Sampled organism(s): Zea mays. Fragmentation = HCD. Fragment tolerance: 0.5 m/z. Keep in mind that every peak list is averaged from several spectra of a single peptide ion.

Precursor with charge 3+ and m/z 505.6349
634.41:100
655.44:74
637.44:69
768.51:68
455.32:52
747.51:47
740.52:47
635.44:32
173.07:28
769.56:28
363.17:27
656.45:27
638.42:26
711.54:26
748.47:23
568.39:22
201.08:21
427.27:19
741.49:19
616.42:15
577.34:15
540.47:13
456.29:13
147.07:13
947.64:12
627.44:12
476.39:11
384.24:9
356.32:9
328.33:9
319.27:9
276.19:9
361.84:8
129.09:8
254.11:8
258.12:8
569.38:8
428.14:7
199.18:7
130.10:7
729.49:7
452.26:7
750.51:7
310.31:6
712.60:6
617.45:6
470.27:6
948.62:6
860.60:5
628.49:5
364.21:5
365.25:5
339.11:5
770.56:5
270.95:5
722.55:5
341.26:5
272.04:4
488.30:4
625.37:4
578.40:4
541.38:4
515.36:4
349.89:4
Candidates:
* RINALSIIGTLSEK, 0.99
Mods: none
Formula: C66H119N19O21
Calculated mass: 1513.8828 Da
Matched intensity: 71%
Bonds covered: 11 of 13
Stretches of unproven order: R1-N3
Explained peaks:
129.09 → a1 or y1-H2O
147.07 → y1
258.12 → y2-H2O
276.19 → y2
328.33 → b6²⁺
356.32 → a3
363.17 → y3
364.21 → y3 M+1
384.24 → b3
427.27 → a4
455.32 → b4
456.29 → b4 M+1
476.39 → y4
568.39 → b5
569.38 → b5 M+1
577.34 → y5
578.40 → y5 M+1
616.42 → y6-H2O
627.44 → a6
634.41 → y6
635.44 → y6 M+1
637.44 → b6-H2O
655.44 → b6
656.45 → b6 M+1
729.49 → y7-H2O
747.51 → y7
748.47 → y7 M+1
750.51 → b7-H2O
768.51 → b7
769.56 → b7 M+1
860.60 → y8
947.64 → y9
948.62 → y9 M+1